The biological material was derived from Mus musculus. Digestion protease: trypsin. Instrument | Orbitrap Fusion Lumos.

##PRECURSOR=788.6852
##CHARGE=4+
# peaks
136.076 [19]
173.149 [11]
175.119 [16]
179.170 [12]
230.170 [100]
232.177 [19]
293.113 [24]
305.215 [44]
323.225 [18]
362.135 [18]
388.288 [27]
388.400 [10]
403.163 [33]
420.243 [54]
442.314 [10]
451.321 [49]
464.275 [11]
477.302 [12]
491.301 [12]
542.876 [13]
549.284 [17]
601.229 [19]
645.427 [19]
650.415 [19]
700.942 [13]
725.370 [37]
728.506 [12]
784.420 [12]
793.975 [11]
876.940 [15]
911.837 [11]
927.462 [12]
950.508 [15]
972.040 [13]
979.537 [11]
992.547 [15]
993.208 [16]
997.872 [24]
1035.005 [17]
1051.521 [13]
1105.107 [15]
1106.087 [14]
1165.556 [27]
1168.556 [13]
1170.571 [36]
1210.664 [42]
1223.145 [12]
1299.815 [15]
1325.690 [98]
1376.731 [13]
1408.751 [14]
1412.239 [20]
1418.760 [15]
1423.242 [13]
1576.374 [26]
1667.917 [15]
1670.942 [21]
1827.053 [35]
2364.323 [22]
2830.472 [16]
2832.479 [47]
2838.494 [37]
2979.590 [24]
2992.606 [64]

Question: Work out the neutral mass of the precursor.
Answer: 3150.712 Da, found by subtracting 1.00728 from the m/z and multiplying the difference by 4.

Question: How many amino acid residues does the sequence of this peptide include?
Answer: Number of residues: 18.

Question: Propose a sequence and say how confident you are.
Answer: (+304.21)-DEK(+304.21)NDDGPSGQTSESLK(+304.21)K(+304.21) - 99%

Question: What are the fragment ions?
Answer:
cleaved tag 305.22
b1 420.24
y2^2 442.31
y1 451.32
b3^2 491.30
b2 549.28
y6^2 650.42
y7^2 700.94
precursor-NH3^4 784.42
b14^2 1035.01
b5 1210.66
y6 1299.82
b6 1325.69
precursor^2 1576.37
y12 1827.05

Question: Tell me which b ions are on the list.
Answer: b1, b2, b3, b5, b6 and b14.